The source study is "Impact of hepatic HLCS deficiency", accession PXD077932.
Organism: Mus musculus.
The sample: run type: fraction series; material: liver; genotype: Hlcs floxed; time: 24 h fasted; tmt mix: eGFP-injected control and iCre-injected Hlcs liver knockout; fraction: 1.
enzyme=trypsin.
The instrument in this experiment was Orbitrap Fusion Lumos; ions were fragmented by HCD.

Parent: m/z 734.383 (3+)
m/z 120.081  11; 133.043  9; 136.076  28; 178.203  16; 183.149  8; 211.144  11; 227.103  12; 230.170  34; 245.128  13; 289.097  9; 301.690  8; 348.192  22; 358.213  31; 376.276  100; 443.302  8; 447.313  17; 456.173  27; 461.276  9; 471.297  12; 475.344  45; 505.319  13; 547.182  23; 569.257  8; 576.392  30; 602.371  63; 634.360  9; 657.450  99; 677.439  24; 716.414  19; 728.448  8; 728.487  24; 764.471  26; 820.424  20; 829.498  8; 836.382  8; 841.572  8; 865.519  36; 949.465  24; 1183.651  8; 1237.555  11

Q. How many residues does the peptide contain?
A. It contains 17 residues.

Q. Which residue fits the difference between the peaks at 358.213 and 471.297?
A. The separation is 113.084, consistent with leucine or isoleucine (L/I) at residue mass 113.084.

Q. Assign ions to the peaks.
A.
- 376.28: y1
- 475.34: y2
- 576.39: y3
- 677.44: y4
- 764.47: y5
- 865.52: y6
- 211.14: b2
- 358.21: b3
- 471.30: b4
- 634.36: b5
- 820.42: b7
- 949.47: b8
- 1237.56: b10
- 183.15: a2
- 443.30: a4
- 245.13: internal-PF
- 289.10: internal-C[Carbamidomethyl]Q
- 547.18: internal-EEC[Carbamidomethyl]Q
- 120.08: Imm-F
- 133.04: Imm-C(cam)
- 136.08: Imm-Y
- 230.17: intact tag

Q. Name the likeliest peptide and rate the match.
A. LPFIYGEEC[Carbamidomethyl]QVTSTTVK[TMT6plex]
Chance of being right: 99%